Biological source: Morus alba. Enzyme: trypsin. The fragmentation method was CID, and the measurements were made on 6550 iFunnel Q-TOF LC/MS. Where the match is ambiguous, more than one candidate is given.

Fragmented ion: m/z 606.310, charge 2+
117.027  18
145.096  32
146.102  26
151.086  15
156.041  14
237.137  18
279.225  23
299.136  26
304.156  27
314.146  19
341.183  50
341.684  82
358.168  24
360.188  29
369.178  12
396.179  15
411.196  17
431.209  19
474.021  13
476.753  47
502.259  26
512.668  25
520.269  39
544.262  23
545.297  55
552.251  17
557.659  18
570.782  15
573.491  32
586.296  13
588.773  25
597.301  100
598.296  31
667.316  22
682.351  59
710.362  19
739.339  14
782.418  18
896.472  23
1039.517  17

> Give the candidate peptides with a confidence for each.
- ATSGNVHAAVER, 99%

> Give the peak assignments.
{"597.301": "precursor-H2O 2+", "341.684": "y6 2+", "682.351": "y6", "545.297": "y5", "476.753": "y9 2+", "520.269": "y10 2+", "145.096": "a2", "304.156": "y2", "299.136": "b4-H2O", "358.168": "SGNV internal", "667.316": "b7", "1039.517": "y10", "570.782": "y11 2+"}

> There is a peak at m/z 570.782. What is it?
The ion at m/z 570.782 is y11 2+, corresponding to the last 11 residues (TSGNVHAAVER), charge 2+.

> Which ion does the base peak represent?
The identity of the m/z 597.301 peak is precursor-H2O 2+: the whole peptide after loss of water.